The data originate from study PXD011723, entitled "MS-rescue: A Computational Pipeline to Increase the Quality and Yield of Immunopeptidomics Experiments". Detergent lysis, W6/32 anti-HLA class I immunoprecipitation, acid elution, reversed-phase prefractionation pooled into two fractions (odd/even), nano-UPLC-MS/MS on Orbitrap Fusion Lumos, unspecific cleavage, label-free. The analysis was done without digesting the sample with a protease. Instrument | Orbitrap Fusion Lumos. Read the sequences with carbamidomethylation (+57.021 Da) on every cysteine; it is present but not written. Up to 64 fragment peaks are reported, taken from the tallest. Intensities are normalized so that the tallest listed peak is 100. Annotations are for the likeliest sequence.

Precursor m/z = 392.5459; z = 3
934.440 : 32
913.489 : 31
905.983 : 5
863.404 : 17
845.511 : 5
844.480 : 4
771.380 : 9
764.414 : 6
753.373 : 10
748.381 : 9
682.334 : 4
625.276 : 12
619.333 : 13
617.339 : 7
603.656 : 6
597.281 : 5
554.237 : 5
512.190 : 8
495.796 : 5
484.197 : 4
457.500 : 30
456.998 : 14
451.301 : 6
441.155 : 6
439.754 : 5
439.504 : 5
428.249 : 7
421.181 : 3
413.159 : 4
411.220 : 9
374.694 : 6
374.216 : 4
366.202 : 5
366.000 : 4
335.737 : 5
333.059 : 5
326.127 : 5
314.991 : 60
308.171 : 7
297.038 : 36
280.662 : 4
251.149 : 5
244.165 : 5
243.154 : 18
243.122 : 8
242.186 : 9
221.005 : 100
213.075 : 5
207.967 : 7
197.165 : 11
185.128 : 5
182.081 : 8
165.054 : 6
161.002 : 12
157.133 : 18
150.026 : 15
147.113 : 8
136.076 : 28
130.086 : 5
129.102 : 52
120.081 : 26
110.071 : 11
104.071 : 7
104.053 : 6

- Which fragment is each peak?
  182.08 (y1), 280.66 (y4^2+), 617.34 (y5), 748.38 (y6), 374.69 (y6^2+), 863.40 (y7), 934.44 (y8), 242.19 (b2), 428.25 (b4), 753.37 (b7), 411.22 (b4-17), 308.17 (internal GHL), 326.13 (internal MGH), 441.16 (internal DMGH), 104.05 (imm. M), 110.07 (imm. H), 136.08 (imm. Y)

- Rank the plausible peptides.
  KIADMGHLKY 0.99